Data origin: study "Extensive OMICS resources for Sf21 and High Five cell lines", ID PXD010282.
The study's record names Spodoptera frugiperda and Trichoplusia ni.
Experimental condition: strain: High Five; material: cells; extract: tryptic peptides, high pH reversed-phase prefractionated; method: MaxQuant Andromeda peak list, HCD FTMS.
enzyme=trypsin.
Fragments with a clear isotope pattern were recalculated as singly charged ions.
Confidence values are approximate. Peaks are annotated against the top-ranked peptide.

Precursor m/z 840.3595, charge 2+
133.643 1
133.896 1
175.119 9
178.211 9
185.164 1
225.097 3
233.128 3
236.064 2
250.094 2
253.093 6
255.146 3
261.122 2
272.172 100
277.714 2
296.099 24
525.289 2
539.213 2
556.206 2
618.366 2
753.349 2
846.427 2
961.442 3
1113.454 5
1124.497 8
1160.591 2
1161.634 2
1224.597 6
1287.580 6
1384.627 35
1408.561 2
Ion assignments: [(175.12, "y1"), (272.17, "y2"), (846.43, "y7"), (961.44, "y8"), (1124.50, "y9"), (1287.58, "y10"), (1384.63, "y11"), (296.10, "b2"), (556.21, "b4"), (1408.56, "b11"), (255.15, "y2-NH3"), (233.13, "internal PY-CO"), (261.12, "internal PY"), (539.21, "internal PYYD"), (753.35, "internal PYYDTI")]
Plausible peptides: {"[+43.0058]-DHPYYDTIMNDPR": "good, 85%"}
Mods: carbamylation on the N-terminus
Formula: C72H102N20O25S
Error: -0.1 ppm
From protein: Phosphoglycerate mutase (LOC113503204, A0A7E5WJC3)
Residues: 130-142
Neutral mass: 1678.704 Da